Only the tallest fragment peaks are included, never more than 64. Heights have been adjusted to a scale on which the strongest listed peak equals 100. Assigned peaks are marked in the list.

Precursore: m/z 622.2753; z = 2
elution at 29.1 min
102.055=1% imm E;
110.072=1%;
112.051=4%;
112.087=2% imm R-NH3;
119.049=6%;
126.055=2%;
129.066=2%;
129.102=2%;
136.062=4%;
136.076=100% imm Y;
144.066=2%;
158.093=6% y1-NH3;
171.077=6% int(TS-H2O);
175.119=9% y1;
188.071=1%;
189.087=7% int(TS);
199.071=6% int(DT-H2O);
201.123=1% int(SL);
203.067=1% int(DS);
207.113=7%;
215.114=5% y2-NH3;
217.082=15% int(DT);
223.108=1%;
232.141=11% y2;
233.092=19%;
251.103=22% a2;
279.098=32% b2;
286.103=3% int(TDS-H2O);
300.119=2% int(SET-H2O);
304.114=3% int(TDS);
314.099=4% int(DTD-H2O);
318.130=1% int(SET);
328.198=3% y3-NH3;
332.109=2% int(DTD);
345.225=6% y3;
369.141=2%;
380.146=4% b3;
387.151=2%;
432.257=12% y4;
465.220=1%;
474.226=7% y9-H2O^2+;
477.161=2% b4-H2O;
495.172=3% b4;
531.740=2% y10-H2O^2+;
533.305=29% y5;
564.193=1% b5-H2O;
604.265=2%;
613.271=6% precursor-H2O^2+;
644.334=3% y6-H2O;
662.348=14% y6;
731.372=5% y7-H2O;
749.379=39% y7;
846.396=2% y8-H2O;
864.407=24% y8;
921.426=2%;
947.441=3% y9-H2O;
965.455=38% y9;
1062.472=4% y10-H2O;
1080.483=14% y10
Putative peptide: YDTDSETSLGR - near certain, 99%
Mods: none | Chemical formula: C50H78N14O23 | Monoisotopic mass: 1242.5364 Da | Precursor error: -0.3 ppm | Explained intensity: 88% | Bond coverage: 10 of 10 | Protein: Cubilin (CUBN, O60494) | Protein's organism: Homo sapiens | Precursor neutral mass: 1242.536 Da | Residues the ladder does not order: none

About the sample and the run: Organism(s): Homo sapiens. The study characterizes chondroitin sulfate linkage and heavy-chain cross-linkage region glycopeptides of the inter-alpha-trypsin inhibitor complex (bikunin) from human plasma, urine and cerebrospinal fluid. Tryptic glycopeptides were enriched by strong anion exchange with stepwise NaCl elution, partially depolymerized with chondroitinase ABC, and analyzed by LC-MS/MS under varying HCD conditions, including sodium adduct analysis and beta elimination. Recorded for this sample: material: urine; extract: strong anion exchange eluate, 1.6 M NaCl, chondroitinase ABC; method: Q Exactive, HCD. Which fragmentation method? HCD.